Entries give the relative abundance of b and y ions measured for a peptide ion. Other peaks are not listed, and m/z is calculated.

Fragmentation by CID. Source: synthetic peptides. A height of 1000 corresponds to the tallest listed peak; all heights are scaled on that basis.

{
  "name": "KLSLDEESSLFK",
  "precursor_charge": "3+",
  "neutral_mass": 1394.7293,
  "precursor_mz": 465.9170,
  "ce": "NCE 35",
  "masses": [147.113,165.113,204.136,242.186,247.652,279.168,291.168,294.181,329.218,343.690,355.690,407.265,408.211,420.211,442.302,451.727,477.724,494.297,495.243,534.266,551.785,557.329,577.782,581.329,625.319,634.324,686.372,710.372,815.415,839.415,902.447,954.441,989.479,1067.526,1102.563],
  "heights": [74,4,4,99,34,159,174,270,147,354,168,196,722,266,434,340,99,310,148,69,86,457,50,1000,439,19,273,309,98,52,16,7,17,2,11],
  "ion": ["y1","b3^2+","y3^2+","b2","y4^2+","b5^2+","y5^2+","y2","b3","b6^2+","y6^2+","y3","b7^2+","y7^2+","b4","b8^2+","y8^2+","y4","b9^2+","y9^2+","b10^2+","b5","y10^2+","y5","b11^2+","y11^2+","b6","y6","b7","y7","b8","y8","b9","y9","b10"]
}

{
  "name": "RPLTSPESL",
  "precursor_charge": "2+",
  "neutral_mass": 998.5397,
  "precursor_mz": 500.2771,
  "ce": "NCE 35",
  "masses": [219.134,254.161,278.166,326.692,348.177,367.245,391.214,434.730,445.229,468.293,532.261,555.325,633.309,652.378,746.393,781.420,843.446,868.452],
  "heights": [391,62,2,15,7,67,86,1000,346,265,171,505,43,11,41,871,1,375],
  "ion": ["y2","b2","b5^2+","b6^2+","y3","b3","b7^2+","b8^2+","y4","b4","y5","b5","y6","b6","y7","b7","y8","b8"]
}

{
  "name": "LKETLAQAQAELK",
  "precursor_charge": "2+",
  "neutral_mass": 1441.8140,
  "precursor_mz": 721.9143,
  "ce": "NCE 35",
  "masses": [242.186,260.197,330.190,371.229,389.239,392.732,394.219,428.250,429.738,460.277,472.277,486.280,492.280,585.361,588.335,592.320,601.325,648.862,656.398,659.372,665.372,784.456,787.431,855.493,858.468,971.552,983.552,1054.589,1072.600,1183.632,1201.642,1296.716,1329.737],
  "heights": [118,106,2,204,39,1,3,7,5,141,98,3,8,319,137,21,2,15,247,377,294,148,376,118,1000,294,118,91,451,320,713,133,1],
  "ion": ["b2","y2","y6^2+","b3","y3","b7^2+","y7^2+","b8^2+","y8^2+","y4","b4","y9^2+","b9^2+","b5","y5","b11^2+","y11^2+","b12^2+","b6","y6","y12^2+","b7","y7","b8","y8","y9","b9","b10","y10","b11","y11","b12","y12"]
}

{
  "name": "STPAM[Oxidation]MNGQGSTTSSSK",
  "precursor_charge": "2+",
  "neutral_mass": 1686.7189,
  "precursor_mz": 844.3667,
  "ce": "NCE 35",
  "masses": [286.140,321.177,357.177,408.209,470.223,504.212,509.257,527.244,610.304,635.253,666.282,697.336,701.800,750.327,754.358,800.851,806.317,882.416,934.376,939.438,991.397,1053.481,1078.429,1179.477,1184.521,1280.525,1331.557,1367.557,1402.594,1454.589,1499.646,1541.621,1600.694],
  "heights": [1,8,3,12,1,3,14,1,16,3,9,15,3,1000,55,10,4,9,14,35,6,43,2,7,34,3,20,4,9,2,7,2,1],
  "ion": ["b3","y3","b4","y4","y10^2+","b5","y5","y11^2+","y6","b6","y13^2+","y7","y14^2+","y15^2+","y8","y16^2+","b8","y9","b9","y10","b10","y11","b11","b12","y12","b13","y13","b14","y14","b15","y15","b16","y16"]
}

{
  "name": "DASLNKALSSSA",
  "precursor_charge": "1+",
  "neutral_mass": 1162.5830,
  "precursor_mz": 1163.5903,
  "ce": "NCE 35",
  "masses": [351.151,387.187,464.235,501.230,535.272,629.325,663.367,700.362,777.410,813.446,890.494,900.479,977.526,987.511,1048.563,1074.543],
  "heights": [5,19,8,103,14,163,199,691,235,1000,115,453,880,396,915,824],
  "ion": ["y4","b4","y5","b5","y6","b6","y7","b7","y8","b8","y9","b9","y10","b10","y11","b11"]
}

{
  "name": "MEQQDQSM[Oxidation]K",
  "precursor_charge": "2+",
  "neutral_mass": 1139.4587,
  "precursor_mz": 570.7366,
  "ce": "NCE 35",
  "masses": [261.090,294.148,381.180,389.149,440.695,505.216,509.239,517.208,624.266,632.234,752.324,760.293,847.325,880.383,994.360,1009.425],
  "heights": [526,302,572,546,492,552,434,701,901,259,712,396,510,1000,264,132],
  "ion": ["b2","y2","y3","b3","y7^2+","y8^2+","y4","b4","y5","b5","y6","b6","b7","y7","b8","y8"]
}

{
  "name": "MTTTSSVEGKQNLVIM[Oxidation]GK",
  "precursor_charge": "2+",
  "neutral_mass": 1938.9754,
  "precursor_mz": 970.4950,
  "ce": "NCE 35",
  "masses": [351.170,435.191,464.254,511.745,522.223,523.805,552.316,563.322,609.255,616.837,666.371,676.406,689.338,708.323,753.403,790.449,795.414,803.927,837.366,854.451,868.932,894.387,904.975,918.508,1022.482,1046.603,1103.624,1150.541,1232.667,1264.584,1331.735,1377.668,1418.767,1476.736,1505.799,1589.820,1606.847,1707.895,1736.856,1793.877],
  "heights": [229,73,549,17,22,26,36,242,61,65,33,143,129,110,303,295,83,119,259,487,123,68,142,479,176,224,1000,289,658,180,217,320,213,557,179,443,42,28,90,6],
  "ion": ["y3","b4","y4","b10^2+","b5","y9^2+","y10^2+","y5","b6","y11^2+","y12^2+","y6","b13^2+","b7","y14^2+","y7","b15^2+","y15^2+","b8","y16^2+","b16^2+","b9","y17^2+","y8","b10","y9","y10","b11","y11","b12","y12","b13","y13","b14","y14","b15","y15","y16","b16","b17"]
}

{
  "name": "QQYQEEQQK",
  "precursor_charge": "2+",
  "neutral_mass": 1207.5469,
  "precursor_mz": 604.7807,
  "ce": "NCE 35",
  "masses": [257.124,275.171,331.161,395.190,403.230,420.188,476.722,532.273,540.751,548.246,661.315,677.289,789.374,806.332,934.390,952.437,1062.449,1080.496],
  "heights": [108,104,27,63,614,108,788,899,410,291,1000,84,692,61,88,435,219,114],
  "ion": ["b2","y2","y5^2+","y6^2+","y3","b3","y7^2+","y4","y8^2+","b4","y5","b5","y6","b6","b7","y7","b8","y8"]
}

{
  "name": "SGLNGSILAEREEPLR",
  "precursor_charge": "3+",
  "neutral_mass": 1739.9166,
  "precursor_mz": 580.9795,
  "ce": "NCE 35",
  "masses": [175.119,193.132,258.145,288.203,322.174,372.188,385.256,400.225,429.209,464.746,514.298,516.241,549.799,556.807,613.349,614.320,629.325,643.341,656.865,685.375,727.368,742.397,742.409,783.910,798.939,799.442,813.446,827.450,928.485,942.489,1098.590,1112.606,1225.690,1227.633,1356.675],
  "heights": [3,1,111,1,1,84,39,43,15,56,20,17,24,172,259,55,19,22,173,539,6,1000,1000,1,216,216,7,56,2,5,1,1,1,1,1],
  "ion": ["y1","y3^2+","b3","y2","y5^2+","b4","y3","y6^2+","b5","y7^2+","y4","b6","b11^2+","y9^2+","y10^2+","b12^2+","b7","y5","y11^2+","y12^2+","b14^2+","y13^2+","b8","b15^2+","y14^2+","y6","b9","y15^2+","y7","b10","b11","y9","y10","b12","b13"]
}

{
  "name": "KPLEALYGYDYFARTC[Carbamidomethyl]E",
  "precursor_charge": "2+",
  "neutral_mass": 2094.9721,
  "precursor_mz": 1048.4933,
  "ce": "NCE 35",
  "masses": [308.091,339.239,409.139,436.747,468.282,518.279,531.221,539.319,565.240,636.277,641.264,652.403,657.324,766.377,779.338,783.345,815.466,844.428,872.488,879.377,894.951,946.409,974.967,984.446,1035.551,1061.436,1150.578,1224.499,1281.521,1313.641,1444.584,1460.710,1531.747,1557.668,1628.705,1687.848,1757.748,1788.896,1870.832,1948.926,1967.884],
  "heights": [9,25,20,2,45,8,7,72,93,111,31,232,31,54,18,162,442,168,185,34,94,871,676,393,89,175,421,266,1000,84,796,61,71,264,282,20,266,18,140,2,63],
  "ion": ["y2","b3","y3","b8^2+","b4","b9^2+","y8^2+","b5","y4","y5","y10^2+","b6","b11^2+","b13^2+","y12^2+","y6","b7","b14^2+","b8","y14^2+","b15^2+","y7","b16^2+","y16^2+","b9","y8","b10","y9","y10","b11","y11","b12","b13","y12","y13","b14","y14","b15","y15","b16","y16"]
}

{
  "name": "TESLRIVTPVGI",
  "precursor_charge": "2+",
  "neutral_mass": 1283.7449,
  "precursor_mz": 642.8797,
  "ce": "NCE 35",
  "masses": [189.123,231.098,288.192,318.130,385.245,400.237,431.214,450.761,484.319,486.292,499.287,527.835,548.822,577.332,585.361,587.315,592.356,698.445,700.399,799.467,854.546,900.515,967.630,997.568,1054.662,1096.636,1153.658,1183.704],
  "heights": [10,14,15,3,567,1,4,8,5,762,91,36,330,263,38,40,1,26,55,1000,27,933,8,10,65,97,20,1],
  "ion": ["y2","b2","y3","b3","y4","b7^2+","b4","b8^2+","y9^2+","y5","b9^2+","y10^2+","b10^2+","b11^2+","y6","b5","y11^2+","y7","b6","b7","y8","b8","y9","b9","y10","b10","b11","y11"]
}

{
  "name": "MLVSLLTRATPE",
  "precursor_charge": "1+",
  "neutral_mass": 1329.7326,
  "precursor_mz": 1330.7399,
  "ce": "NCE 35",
  "masses": [417.198,431.232,544.316,573.299,657.400,674.347,758.448,787.431,900.515,914.549,985.586,987.547,1086.615,1086.634,1183.687,1199.699],
  "heights": [10,14,65,84,147,85,87,86,140,1000,277,101,893,893,705,91],
  "ion": ["y4","b4","b5","y5","b6","y6","b7","y7","y8","b8","b9","y9","y10","b10","b11","y11"]
}

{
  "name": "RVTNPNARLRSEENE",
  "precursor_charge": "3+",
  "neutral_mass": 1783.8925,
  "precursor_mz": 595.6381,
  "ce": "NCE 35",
  "masses": [236.137,256.177,262.103,341.685,357.224,377.204,382.164,391.146,438.707,455.254,471.267,511.796,516.757,520.189,568.320,589.847,607.221,609.297,633.363,657.823,682.363,697.884,714.845,762.406,763.322,765.369,814.903,819.427,876.406,909.501,1022.585,1032.507,1103.544,1314.640,1394.761,1523.804],
  "heights": [1,10,38,12,25,28,4,8,11,131,310,40,13,27,46,1000,21,13,28,57,79,23,45,21,66,162,383,4,76,1,3,4,3,1,1,1],
  "ion": ["b4^2+","b2","y2","b6^2+","b3","b7^2+","y6^2+","y3","y7^2+","b8^2+","b4","b9^2+","y8^2+","y4","b5","b10^2+","y5","y10^2+","b11^2+","y11^2+","b6","b12^2+","y12^2+","b13^2+","y6","y13^2+","y14^2+","b14^2+","y7","b8","b9","y8","y9","y11","b12","b13"]
}